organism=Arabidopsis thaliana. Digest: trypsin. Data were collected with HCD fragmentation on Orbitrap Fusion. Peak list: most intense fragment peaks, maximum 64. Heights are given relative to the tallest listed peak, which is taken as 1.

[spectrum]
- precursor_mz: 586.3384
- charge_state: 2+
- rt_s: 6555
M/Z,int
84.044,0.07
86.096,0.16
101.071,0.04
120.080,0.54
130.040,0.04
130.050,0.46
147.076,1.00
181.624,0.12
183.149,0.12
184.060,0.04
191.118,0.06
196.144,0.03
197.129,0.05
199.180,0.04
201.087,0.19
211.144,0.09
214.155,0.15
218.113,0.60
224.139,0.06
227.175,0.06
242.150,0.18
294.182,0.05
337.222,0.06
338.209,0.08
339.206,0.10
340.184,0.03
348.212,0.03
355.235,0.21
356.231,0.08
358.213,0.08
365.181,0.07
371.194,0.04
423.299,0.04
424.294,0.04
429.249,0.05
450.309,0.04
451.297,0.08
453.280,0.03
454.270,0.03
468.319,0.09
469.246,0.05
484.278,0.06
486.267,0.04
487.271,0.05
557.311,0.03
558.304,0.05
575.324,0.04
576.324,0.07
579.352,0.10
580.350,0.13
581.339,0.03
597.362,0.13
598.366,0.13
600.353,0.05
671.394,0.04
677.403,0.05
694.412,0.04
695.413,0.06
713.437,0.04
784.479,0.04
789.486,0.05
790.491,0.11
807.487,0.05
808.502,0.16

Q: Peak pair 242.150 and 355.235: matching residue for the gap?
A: The residue matching the gap of 113.085 is leucine or isoleucine (L/I), residue mass 113.084.

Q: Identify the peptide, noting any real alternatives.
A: QILIEPIFAQ, probability 99%

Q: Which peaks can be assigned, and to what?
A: {"E-H2O immonium": 84.044, "L/I immonium": 86.096, "a_1": 101.071, "F immonium": 120.080, "y_1-NH3": 130.050, "y_1": 147.076, "PI-CO internal": 183.149, "IL-CO internal": 199.180, "y_2-NH3": 201.087, "PI internal": 211.144, "a_2": 214.155, "y_2": 218.113, "b_2-H2O": 224.139, "IL internal": 227.175, "b_2": 242.150, "b_3-H2O": 337.222, "b_3-NH3": 338.209, "b_3": 355.235, "PIF internal": 358.213, "y_3": 365.181, "PIFA internal": 429.249, "b_4-H2O": 450.309, "b_4-NH3": 451.297, "b_4": 468.319, "y_5": 575.324, "b_5-H2O": 579.352, "b_5": 597.362, "b_6": 694.412, "b_7-H2O": 789.486, "b_7": 807.487}

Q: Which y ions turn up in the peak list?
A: y1, y2, y3 and y5.

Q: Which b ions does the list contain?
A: b2, b3, b4, b5, b6 and b7.

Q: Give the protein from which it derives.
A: Photosystem I P700 chlorophyll a apoprotein A2 (psaB, P56767), residues 452 to 461 (other genes whose proteins hold it: 2).